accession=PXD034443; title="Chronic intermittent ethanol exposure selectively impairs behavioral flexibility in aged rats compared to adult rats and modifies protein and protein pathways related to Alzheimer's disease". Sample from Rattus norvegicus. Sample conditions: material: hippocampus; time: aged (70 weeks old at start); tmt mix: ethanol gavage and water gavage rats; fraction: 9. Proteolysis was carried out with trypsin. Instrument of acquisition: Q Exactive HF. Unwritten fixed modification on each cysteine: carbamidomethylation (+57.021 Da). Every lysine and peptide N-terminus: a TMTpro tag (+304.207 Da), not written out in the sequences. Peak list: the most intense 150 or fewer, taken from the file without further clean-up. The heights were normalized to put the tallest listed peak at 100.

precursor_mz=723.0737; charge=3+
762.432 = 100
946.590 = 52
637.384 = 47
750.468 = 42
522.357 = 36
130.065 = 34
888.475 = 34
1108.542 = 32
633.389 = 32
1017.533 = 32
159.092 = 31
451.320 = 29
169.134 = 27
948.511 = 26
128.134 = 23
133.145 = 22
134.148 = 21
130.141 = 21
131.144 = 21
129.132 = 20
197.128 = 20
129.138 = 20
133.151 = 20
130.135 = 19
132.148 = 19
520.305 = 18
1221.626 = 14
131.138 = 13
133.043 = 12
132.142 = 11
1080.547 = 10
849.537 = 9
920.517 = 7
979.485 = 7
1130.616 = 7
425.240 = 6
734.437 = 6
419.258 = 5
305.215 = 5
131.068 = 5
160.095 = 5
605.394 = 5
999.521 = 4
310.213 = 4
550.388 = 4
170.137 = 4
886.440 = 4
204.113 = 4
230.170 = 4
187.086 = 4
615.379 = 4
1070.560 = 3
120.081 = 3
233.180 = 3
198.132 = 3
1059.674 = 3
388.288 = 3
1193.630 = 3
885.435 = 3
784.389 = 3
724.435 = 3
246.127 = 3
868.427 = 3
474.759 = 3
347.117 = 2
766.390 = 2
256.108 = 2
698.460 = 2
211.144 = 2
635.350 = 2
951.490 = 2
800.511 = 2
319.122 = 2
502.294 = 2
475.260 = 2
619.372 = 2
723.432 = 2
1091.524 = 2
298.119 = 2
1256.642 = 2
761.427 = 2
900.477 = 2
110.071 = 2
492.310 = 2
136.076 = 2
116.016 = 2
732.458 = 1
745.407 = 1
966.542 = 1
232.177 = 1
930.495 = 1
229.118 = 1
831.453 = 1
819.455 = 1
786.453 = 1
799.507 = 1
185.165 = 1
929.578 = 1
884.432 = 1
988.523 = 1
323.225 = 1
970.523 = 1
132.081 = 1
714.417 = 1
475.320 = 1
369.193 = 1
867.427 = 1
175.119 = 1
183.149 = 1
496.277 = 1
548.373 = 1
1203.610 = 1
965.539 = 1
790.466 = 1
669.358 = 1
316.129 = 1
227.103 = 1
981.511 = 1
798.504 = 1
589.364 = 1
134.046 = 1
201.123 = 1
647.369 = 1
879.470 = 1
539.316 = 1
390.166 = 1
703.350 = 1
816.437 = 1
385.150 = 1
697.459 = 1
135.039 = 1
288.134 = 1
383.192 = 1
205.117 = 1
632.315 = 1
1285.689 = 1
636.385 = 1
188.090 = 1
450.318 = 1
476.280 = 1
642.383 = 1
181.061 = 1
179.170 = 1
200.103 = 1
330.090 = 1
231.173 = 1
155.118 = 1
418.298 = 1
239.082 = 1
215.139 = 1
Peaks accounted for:
b4	762.432
y6	946.590
y3	637.384
y4	750.468
y2	522.357
b6	1108.542
b3	633.389
W immonium	159.092
y1	451.320
int. PV-CO	169.134
b5	948.511
reporter	128.134
reporter	133.145
reporter	134.148
reporter	130.141
reporter	131.144
reporter	129.132
int. PV	197.128
reporter	129.138
reporter	133.151
reporter	130.135
reporter	132.148
b2	520.305
b7	1221.626
reporter	131.138
C(cam) immonium	133.043
reporter	132.142
a6	1080.547
y5	849.537
a5	920.517
int. PVID	425.240
a4	734.437
b1	419.258
intact tag	305.215
W immonium isotope	160.095
a3	605.394
int. LPV	310.213
int. PV-CO isotope	170.137
b3-H2O	615.379
int. PV isotope	198.132
y7	1059.674
a7	1193.630
int. WC	347.117
int. LP	211.144
int. WC-CO	319.122
b2-H2O	502.294
y3-H2O	619.372
b6-NH3	1091.524
int. EW-H2O	298.119
a2	492.310
y4-H2O	732.458
b4-NH3	745.407
b5-H2O	930.495
int. ID	229.118
int. LP-CO	183.149
int. PVIDA	496.277
b7-H2O	1203.610
int. EW	316.129
C(cam) immonium isotope	134.046
int. ID-CO	201.123
int. EW-CO	288.134
int. TL	215.139
Candidate peptides:
1. NTLEWCLPVIDAK (99%)
Modified residues: only the fixed ones | Elemental formula: C86[13C]14H161N19[15N]4O27S | Monoisotopic mass: 2166.2004 Da | Precursor mass error: -0.5 ppm | Bond coverage: 12 of 12 | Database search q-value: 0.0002 | Source protein: Coatomer subunit delta (Arcn1, Q66H80) | Protein's organism: Rattus norvegicus | Measured neutral mass: 2166.199 Da | Residues the ladder does not order: none